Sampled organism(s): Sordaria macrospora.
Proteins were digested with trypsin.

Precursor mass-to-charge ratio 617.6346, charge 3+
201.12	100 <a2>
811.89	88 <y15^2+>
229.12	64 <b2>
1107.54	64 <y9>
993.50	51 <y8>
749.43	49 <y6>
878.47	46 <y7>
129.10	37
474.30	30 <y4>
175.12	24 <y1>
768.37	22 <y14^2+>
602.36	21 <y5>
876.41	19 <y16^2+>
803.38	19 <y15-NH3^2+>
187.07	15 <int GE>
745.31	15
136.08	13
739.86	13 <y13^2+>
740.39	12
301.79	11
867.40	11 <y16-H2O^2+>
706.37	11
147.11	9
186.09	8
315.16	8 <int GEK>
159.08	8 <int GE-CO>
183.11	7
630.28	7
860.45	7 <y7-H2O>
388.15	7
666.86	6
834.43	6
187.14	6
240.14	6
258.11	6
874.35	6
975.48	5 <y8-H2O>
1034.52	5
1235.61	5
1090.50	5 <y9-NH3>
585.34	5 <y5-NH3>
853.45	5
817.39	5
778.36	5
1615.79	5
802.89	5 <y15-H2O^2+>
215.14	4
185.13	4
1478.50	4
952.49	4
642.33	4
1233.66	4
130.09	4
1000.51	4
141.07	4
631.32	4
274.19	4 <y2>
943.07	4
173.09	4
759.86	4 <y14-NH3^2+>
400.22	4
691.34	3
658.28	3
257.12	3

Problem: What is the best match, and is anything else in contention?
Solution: VESGGGEKNN(deam)EFQSLVR
Chance of being right: 95%